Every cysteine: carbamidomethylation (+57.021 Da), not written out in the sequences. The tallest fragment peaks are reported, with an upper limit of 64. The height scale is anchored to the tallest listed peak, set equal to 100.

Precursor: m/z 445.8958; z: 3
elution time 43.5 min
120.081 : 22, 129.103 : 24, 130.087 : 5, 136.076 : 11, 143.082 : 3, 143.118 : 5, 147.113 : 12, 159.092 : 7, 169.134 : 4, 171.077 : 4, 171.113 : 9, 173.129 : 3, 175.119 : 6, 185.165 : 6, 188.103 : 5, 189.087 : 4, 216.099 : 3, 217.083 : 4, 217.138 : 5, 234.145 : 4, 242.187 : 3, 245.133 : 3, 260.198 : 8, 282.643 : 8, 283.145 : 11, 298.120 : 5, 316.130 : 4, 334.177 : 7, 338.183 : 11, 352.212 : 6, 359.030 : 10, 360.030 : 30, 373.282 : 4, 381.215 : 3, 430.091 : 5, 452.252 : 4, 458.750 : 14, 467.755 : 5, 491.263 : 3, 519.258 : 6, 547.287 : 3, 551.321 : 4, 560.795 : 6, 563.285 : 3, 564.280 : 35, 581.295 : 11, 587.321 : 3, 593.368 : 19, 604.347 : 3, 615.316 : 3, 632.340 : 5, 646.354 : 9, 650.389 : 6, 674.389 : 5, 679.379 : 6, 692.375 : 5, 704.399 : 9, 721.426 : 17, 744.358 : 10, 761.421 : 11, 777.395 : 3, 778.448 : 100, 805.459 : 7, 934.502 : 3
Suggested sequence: NTWELKPEYR
P(correct): 0.99
Formula: C61H90N16O18
Monoisotopic mass: 1334.6619 Da
Precursor error: +2.7 ppm
Matched intensity: 21%
Bonds covered: 7 of 9
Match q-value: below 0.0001
Peak identities:
120.081 : 22 <?>, 129.103 : 24 <?>, 130.087 : 5 <?>, 136.076 : 11 <imm Y>, 143.082 : 3 <?>, 143.118 : 5 <?>, 147.113 : 12 <?>, 159.092 : 7 <imm W>, 169.134 : 4 <?>, 171.077 : 4 <?>, 171.113 : 9 <?>, 173.129 : 3 <?>, 175.119 : 6 <y1>, 185.165 : 6 <?>, 188.103 : 5 <a2>, 189.087 : 4 <?>, 216.099 : 3 <b2>, 217.083 : 4 <?>, 217.138 : 5 <?>, 234.145 : 4 <?>, 242.187 : 3 <?>, 245.133 : 3 <?>, 260.198 : 8 <?>, 282.643 : 8 <y4++>, 283.145 : 11 <?>, 298.120 : 5 <?>, 316.130 : 4 <?>, 334.177 : 7 <?>, 338.183 : 11 <y2>, 352.212 : 6 <?>, 359.030 : 10 <?>, 360.030 : 30 <?>, 373.282 : 4 <?>, 381.215 : 3 <?>, 430.091 : 5 <?>, 452.252 : 4 <?>, 458.750 : 14 <y7-H2O++>, 467.755 : 5 <y7++>, 491.263 : 3 <?>, 519.258 : 6 <?>, 547.287 : 3 <?>, 551.321 : 4 <?>, 560.795 : 6 <y8++>, 563.285 : 3 <?>, 564.280 : 35 <y4>, 581.295 : 11 <?>, 587.321 : 3 <?>, 593.368 : 19 <?>, 604.347 : 3 <?>, 615.316 : 3 <?>, 632.340 : 5 <?>, 646.354 : 9 <?>, 650.389 : 6 <?>, 674.389 : 5 <?>, 679.379 : 6 <?>, 692.375 : 5 <y5>, 704.399 : 9 <?>, 721.426 : 17 <?>, 744.358 : 10 <?>, 761.421 : 11 <?>, 777.395 : 3 <?>, 778.448 : 100 <?>, 805.459 : 7 <y6>, 934.502 : 3 <y7>
Another precursor seems to contribute: IGQGYLIK (2+), giving 147.113 [y1], 171.113 [b2], 260.198 [y2], 373.282 [y3], 519.258 [b5], 593.368 [y5], 632.340 [b6], 721.426 [y6], 778.448 [y7]

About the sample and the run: The biological source of the sample is Cricetulus griseus. The sample: strain: CHO-K1GS (non-antibody producing); material: cell pellet; medium: CD FortiCHO with 4 mM L-glutamine; treatment: cycloheximide before harvest; dose: 100 µg/ml for 5 min; time: 96 h (exponential phase). Digestion enzyme: trypsin. Spectra from Orbitrap Eclipse, fragmentation method HCD.